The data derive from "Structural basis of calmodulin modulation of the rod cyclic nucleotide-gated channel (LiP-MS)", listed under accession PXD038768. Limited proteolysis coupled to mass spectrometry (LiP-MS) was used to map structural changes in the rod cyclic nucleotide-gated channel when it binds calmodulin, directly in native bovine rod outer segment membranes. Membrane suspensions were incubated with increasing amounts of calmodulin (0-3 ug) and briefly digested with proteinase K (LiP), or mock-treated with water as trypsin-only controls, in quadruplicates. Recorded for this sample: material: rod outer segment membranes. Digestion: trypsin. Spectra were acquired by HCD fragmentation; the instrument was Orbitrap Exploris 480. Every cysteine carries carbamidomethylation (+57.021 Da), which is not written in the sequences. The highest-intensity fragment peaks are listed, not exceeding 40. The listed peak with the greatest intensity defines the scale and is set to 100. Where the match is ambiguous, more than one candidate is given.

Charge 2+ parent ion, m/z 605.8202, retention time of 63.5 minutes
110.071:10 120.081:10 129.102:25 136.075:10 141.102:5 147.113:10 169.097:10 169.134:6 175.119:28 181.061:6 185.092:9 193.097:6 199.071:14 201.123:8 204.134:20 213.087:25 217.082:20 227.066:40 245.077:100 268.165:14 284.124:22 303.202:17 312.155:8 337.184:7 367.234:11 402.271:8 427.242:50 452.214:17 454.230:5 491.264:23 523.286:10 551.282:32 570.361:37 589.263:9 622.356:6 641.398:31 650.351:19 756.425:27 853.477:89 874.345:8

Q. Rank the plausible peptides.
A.
1) EDIPDAPAVVGK, probability 99%

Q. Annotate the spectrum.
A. 129.102 (y1-18), 141.102 (internal AP-28), 147.113 (y1), 169.097 (internal AP), 185.092 (internal PD-28), 204.134 (y2), 213.087 (internal PD), 217.082 (a2), 227.066 (b2-18), 245.077 (b2), 268.165 (internal PAV), 284.124 (internal PDA), 303.202 (y3), 367.234 (internal PAVV), 402.271 (y4), 427.242 (y9^2), 452.214 (internal PDAPA), 551.282 (internal PDAPAV), 570.361 (y6), 641.398 (y7), 756.425 (y8), 853.477 (y9)

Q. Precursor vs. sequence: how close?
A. theoretical_mz=605.8193; error=+1.4 ppm.

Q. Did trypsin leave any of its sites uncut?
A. No missed cleavages.

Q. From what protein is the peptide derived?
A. Protein MGARP (MGARP, A6QLZ1), residues 123 to 134.

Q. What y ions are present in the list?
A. y1, y2, y3, y4, y6, y7, y8 and y9.